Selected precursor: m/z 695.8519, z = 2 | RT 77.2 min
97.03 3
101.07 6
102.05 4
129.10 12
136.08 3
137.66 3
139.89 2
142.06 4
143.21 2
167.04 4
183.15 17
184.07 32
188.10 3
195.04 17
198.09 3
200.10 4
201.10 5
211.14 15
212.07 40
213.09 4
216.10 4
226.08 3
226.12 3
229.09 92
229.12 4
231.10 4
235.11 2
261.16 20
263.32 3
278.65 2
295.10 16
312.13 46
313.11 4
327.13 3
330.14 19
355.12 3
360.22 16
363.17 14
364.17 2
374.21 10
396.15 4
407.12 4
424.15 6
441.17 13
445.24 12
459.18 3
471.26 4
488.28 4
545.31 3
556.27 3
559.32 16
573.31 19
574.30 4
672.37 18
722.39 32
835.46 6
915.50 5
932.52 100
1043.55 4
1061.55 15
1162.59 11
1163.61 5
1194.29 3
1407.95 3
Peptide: NNTEPIYAQVNK (99%)
PTMs: none
Theoretical neutral mass: 1389.6888 Da
Bonds covered: 9 of 11
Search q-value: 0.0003
Source protein: CagA (cagA, Q8KZH7)
Species: Helicobacter pylori
Order not shown by the fragments: N11-K12
Fragment assignments: 101.07 = imm. Q, 102.05 = imm. E, 129.10 = y1-18, 136.08 = imm. Y, 183.15 = int PI-28, 188.10 = int NT-28, 198.09 = int NT-18, 200.10 = int AQ, 201.10 = a2, 211.14 = int PI, 212.07 = b2-17, 213.09 = int TE-18, 216.10 = int NT, 229.09 = b2, 231.10 = int TE, 235.11 = int YA, 261.16 = y2, 312.13 = b3-18, 313.11 = b3-17, 330.14 = b3, 360.22 = y3, 363.17 = int YAQ, 374.21 = int PIY, 441.17 = b4-18, 445.24 = int PIYA, 459.18 = b4, 471.26 = y4-17, 488.28 = y4, 559.32 = y5, 672.37 = int PIYAQV, 722.39 = y6, 835.46 = y7, 915.50 = y8-17, 932.52 = y8, 1043.55 = y9-18, 1061.55 = y9, 1162.59 = y10

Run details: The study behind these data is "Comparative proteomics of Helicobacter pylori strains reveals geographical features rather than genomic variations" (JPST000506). Conditions of this sample: organism: Helicobacter pylori. The digesting enzyme was trypsin.